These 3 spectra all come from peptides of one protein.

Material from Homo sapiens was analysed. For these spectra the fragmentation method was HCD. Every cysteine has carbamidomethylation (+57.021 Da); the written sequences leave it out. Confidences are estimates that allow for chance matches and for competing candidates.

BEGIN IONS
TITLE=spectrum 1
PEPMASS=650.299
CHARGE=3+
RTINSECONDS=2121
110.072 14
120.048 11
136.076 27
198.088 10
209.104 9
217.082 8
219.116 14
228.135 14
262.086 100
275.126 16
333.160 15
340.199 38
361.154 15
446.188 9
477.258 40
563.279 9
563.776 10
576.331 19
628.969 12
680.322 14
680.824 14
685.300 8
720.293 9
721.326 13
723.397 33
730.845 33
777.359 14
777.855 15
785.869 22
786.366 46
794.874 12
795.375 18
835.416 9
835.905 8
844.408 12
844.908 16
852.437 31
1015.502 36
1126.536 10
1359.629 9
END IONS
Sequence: GGM(+15.99)VQTSEQYEFVHHAL [secure]
Fragment annotation:
m/z 340.199: y3
m/z 477.258: y4
m/z 576.331: y5
m/z 723.397: y6
m/z 852.437: y7
m/z 1015.502: y8
m/z 1359.629: y11
m/z 680.322: y11++
m/z 730.845: y12++
m/z 794.874: y13++
m/z 844.408: y14++
m/z 262.086: b3
m/z 361.154: b4
m/z 1126.536: y9-NH3
m/z 563.279: y9-H2O++
m/z 563.776: y9-NH3++
m/z 785.869: y13-H2O++
m/z 786.366: y13-NH3++
m/z 198.088: b3-CH4SO
m/z 333.160: a4
m/z 628.969: precursor-CH4SO+++
m/z 209.104: internal HA
m/z 217.082: internal SE
m/z 228.135: internal VQ
m/z 275.126: internal HH
m/z 446.188: internal QTSE
m/z 110.072: imm. H
m/z 136.076: imm. Y
m/z 680.824: y11++ isotope
m/z 795.375: y13++ isotope
m/z 844.908: y14++ isotope

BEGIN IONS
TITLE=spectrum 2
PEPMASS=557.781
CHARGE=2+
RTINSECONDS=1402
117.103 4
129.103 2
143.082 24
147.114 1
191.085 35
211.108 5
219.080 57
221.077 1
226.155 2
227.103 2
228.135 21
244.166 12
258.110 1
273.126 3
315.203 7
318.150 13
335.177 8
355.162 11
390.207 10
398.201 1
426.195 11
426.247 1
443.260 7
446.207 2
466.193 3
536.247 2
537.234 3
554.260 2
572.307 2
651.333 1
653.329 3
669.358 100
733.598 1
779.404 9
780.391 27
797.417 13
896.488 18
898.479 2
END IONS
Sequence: SMVQPEQAPK [secure]
Fragment annotation:
m/z 147.114: y1
m/z 244.166: y2
m/z 315.203: y3
m/z 443.260: y4
m/z 572.307: y5
m/z 669.358: y6
m/z 335.177: y6++
m/z 797.417: y7
m/z 896.488: y8
m/z 219.080: b2
m/z 318.150: b3
m/z 446.207: b4
m/z 129.103: y1-H2O
m/z 226.155: y2-H2O
m/z 779.404: y7-H2O
m/z 780.391: y7-NH3
m/z 390.207: y7-H2O++
m/z 191.085: a2
m/z 227.103: internal PE
m/z 228.135: internal VQ
m/z 258.110: internal EQ
m/z 355.162: internal QPE

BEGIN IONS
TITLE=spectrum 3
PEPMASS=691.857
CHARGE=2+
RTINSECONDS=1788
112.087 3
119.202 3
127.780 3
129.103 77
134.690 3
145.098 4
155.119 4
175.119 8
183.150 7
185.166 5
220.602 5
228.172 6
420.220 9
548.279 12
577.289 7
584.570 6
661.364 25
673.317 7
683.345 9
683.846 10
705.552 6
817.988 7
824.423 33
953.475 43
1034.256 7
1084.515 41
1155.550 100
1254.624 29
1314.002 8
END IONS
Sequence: KVAMEYLQSASR [secure]
Fragment annotation:
m/z 175.119: y1
m/z 420.220: y4
m/z 548.279: y5
m/z 661.364: y6
m/z 824.423: y7
m/z 953.475: y8
m/z 1084.515: y9
m/z 1155.550: y10
m/z 1254.624: y11
m/z 228.172: b2
m/z 683.345: precursor-NH3++
m/z 112.087: imm. R-NH3
m/z 683.846: precursor-NH3++ isotope

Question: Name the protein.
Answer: Receptor-type tyrosine-protein phosphatase R (PTPRR, Q15256).

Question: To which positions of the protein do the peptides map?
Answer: SMVQPEQAPK (288-297), KVAMEYLQSASR (365-376), GGMVQTSEQYEFVHHAL (628-644).

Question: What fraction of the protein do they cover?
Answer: The peptides cover 39 of the 657 residues, i.e. 6%.